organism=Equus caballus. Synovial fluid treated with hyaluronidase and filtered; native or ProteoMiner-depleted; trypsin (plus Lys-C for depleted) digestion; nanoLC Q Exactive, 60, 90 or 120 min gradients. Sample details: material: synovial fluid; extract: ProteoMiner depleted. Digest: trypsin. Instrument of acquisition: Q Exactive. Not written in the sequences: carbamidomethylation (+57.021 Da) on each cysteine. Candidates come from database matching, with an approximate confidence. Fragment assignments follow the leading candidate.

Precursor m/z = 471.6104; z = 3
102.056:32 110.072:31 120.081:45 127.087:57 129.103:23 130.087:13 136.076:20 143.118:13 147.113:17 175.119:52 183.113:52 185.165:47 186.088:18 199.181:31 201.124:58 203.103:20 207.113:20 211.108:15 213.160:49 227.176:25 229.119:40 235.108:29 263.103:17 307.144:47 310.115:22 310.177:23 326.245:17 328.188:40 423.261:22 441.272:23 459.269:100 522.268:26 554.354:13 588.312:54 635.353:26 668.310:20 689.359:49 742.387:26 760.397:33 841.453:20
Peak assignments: y1 (175.119); y4 (459.269); y5 (588.312); y6 (689.359); y7 (760.397); b2 (229.119); b3 (328.188); b4 (441.272); b5 (554.354); y7-H2O (742.387); y8-H2O (841.453); b2-H2O (211.108); b3-H2O (310.177); b4-H2O (423.261); a1 (102.056); a2 (201.124); int. VL-CO (185.165); int. GQ (186.088); int. LL-CO (199.181); int. VL (213.160); int. LL (227.176); int. VLL (326.245)
Matches: {"EVVLLVATEGQVR": "99%"}
PTMs: none
Monoisotopic mass: 1411.8035 Da
Error: +4.2 ppm
Intensity explained: 61%
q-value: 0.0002
Source protein: Aggrecan core protein (ACAN, F7C3C6)